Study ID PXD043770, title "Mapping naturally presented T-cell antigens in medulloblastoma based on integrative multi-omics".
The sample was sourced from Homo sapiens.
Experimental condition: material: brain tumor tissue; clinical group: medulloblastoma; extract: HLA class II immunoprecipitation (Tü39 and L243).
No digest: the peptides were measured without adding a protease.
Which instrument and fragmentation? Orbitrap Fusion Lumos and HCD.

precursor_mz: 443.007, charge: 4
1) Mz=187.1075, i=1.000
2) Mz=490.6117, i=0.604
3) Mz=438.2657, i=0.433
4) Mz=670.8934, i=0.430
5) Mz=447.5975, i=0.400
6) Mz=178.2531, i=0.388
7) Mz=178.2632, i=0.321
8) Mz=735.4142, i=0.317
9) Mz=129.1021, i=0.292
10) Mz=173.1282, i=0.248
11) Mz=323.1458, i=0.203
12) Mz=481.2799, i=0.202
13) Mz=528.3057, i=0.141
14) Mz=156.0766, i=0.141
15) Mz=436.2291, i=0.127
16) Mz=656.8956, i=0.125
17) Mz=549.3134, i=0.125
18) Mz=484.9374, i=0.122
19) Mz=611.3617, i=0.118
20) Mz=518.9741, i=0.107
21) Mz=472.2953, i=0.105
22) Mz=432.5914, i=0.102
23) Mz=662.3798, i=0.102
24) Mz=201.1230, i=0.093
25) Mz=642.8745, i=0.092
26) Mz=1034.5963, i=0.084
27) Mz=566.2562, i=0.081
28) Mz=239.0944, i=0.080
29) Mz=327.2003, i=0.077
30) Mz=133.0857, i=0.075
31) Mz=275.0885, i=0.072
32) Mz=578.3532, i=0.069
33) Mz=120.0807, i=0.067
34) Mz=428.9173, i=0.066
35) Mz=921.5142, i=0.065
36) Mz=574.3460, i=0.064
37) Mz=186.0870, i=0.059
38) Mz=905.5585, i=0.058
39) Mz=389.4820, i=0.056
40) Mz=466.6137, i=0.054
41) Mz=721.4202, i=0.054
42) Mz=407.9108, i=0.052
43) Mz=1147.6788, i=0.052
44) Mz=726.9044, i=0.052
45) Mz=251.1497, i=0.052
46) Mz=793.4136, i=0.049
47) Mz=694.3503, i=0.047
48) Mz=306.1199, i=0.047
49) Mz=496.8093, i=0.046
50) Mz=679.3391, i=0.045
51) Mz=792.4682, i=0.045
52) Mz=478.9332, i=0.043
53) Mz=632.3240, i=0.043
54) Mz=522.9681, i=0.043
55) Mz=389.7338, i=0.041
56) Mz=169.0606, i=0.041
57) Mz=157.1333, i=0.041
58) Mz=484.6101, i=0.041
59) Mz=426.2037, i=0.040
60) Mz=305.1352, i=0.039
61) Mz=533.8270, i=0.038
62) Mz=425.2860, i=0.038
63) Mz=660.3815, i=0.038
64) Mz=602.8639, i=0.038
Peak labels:
m/z 187.1075: y2
m/z 792.4682: y14++
m/z 186.0870: b2
m/z 323.1458: b3
m/z 436.2291: b4
m/z 549.3134: b5
m/z 670.8934: b12++
m/z 447.5975: b12+++
m/z 735.4142: b13++
m/z 490.6117: b13+++
m/z 528.3057: b14+++
m/z 169.0606: b2-NH3
m/z 305.1352: b3-H2O
m/z 306.1199: b3-NH3
m/z 660.3815: b6-NH3
m/z 662.3798: b12-NH3++
m/z 726.9044: b13-NH3++
m/z 251.1497: internal HL
Rank 1: ANHLIKVKLEGHELPA [90%]
Modified residues: none | Formula: C80H133N23O22 | Explained intensity: 45% | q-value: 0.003 | Source protein: EH domain-containing protein 1 (EHD1, Q9H4M9) | Protein's organism: Homo sapiens | Measured neutral mass: 1767.999 Da